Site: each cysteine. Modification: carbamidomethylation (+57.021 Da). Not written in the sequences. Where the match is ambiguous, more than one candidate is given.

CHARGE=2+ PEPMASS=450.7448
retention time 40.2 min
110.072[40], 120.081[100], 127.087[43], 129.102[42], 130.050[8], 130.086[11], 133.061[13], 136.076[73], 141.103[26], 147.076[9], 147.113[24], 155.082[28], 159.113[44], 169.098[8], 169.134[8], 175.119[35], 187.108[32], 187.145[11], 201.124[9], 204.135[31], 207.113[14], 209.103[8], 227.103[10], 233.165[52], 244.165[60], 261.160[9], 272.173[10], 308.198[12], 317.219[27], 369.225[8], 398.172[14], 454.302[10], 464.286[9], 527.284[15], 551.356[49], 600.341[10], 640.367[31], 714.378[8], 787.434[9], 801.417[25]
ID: VSSYFLGK
Certainty: 0.99
PTMs: none
Chemical formula: C43H65N9O12
Theoretical neutral mass: 899.4753 Da
Precursor mass error: -0.2 ppm
Backbone bonds with an ion: 6 of 7
What each peak is: immonium F (120.081) | immonium Y (136.076) | a2 (159.113) | y1-H2O (129.102) | b2 (187.108) | y2 (204.135) | y3 (317.219) | y7 (801.417) | y1 (147.113) | int SYF (398.172) | y1-NH3 (130.086) | y4 (464.286) | b2-H2O (169.098) | y6 (714.378)

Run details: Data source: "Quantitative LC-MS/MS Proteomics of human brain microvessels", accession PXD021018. The sample comes from Homo sapiens. Sample conditions: material: brain microvessels; extract: tryptic peptides (FASP). Proteolytic enzyme: trypsin. Fragmentation: HCD; instrument: Q Exactive HF.